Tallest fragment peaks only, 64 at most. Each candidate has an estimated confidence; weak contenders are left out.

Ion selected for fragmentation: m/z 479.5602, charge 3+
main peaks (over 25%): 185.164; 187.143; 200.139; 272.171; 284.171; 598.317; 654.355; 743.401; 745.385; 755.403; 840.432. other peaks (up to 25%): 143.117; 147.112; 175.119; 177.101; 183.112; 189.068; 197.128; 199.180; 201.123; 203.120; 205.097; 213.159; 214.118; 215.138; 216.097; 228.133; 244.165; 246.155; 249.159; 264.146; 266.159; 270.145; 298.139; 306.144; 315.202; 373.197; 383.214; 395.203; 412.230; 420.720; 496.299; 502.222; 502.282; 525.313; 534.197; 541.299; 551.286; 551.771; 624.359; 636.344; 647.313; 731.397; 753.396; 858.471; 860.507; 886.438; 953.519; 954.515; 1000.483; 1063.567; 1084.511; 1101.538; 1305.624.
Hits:
  MGFTNMTEIQHK - high, 99%
PTMs: none; Chemical formula: C61H97N17O19S2; Calculated mass: 1435.6588 Da; Mass error: -0.0 ppm; Share of listed intensity explained: 28%; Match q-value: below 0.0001; Observed mass: 1435.659 Da; Peptide ends: one end was not made by the enzyme
Fragment assignments:
* 755.403 = y6
* 284.171 = y2
* 654.355 = y5
* 525.313 = y4
* 886.438 = y7
* 1000.483 = y8
* 1305.624 = y11
* 147.112 = y1
* 189.068 = b2
* 412.230 = y3
* 266.159 = y2-H2O
* 1101.538 = y9
* 636.344 = y5-H2O
* 1084.511 = y9-NH3
* 534.197 = b5-NH3
* 395.203 = y3-NH3
* 306.144 = internal GFT

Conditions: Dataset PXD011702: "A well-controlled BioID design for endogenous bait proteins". Sampled organism(s): Homo sapiens. Experimental condition: strain: HCT116; material: cells; treatment: doxorubicin and biotin; dose: doxorubicin 1 µM; biotin 50 µM; time: 24 h; medium: McCoy's 5A with dialyzed FBS; extract: streptavidin enrichment of biotinylated proteins. Proteolysis was carried out with trypsin. Run on Q Exactive. Note that fragments of known charge are reported as if singly charged.